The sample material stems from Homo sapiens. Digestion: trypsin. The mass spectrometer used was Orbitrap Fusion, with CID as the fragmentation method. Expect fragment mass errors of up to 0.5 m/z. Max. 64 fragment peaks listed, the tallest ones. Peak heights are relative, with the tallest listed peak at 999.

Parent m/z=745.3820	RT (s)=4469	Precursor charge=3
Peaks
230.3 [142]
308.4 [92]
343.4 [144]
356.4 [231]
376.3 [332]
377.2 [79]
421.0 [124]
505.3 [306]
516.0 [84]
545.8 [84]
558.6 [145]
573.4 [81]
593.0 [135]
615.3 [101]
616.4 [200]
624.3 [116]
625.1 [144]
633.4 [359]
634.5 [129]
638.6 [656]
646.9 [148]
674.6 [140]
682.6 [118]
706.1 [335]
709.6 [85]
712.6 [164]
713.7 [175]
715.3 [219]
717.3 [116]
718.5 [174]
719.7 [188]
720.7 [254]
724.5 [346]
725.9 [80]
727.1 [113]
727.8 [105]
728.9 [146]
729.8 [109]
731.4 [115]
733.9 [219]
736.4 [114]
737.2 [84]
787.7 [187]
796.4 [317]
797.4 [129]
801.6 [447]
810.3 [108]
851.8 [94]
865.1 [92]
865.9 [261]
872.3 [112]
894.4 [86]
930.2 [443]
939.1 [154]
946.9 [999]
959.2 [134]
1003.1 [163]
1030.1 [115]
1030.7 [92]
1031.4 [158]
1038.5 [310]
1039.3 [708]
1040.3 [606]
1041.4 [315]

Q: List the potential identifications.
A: [TMT6plex]-IPRDEAFGC[Carbamidomethyl]YYQEK[TMT6plex] (confident, 99%)

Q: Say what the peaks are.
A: 376.3 = y1, 505.3 = y2, 633.4 = y3, 796.4 = y4, 946.9 = y13++, 343.4 = b1, 356.4 = b4++, 421.0 = b5++, 558.6 = b8++, 638.6 = b9++, 719.7 = b10++, 801.6 = b11++, 930.2 = b13++, 615.3 = y3-H2O, 616.4 = y3-NH3, 894.4 = b6-NH3, 377.2 = y1 isotope, 634.5 = y3 isotope, 797.4 = y4 isotope

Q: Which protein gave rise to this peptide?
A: Signal transducer and activator of transcription 2 (STAT2, P52630), residues 668 to 681.

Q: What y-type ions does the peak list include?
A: y1, y2, y3, y4 and y13.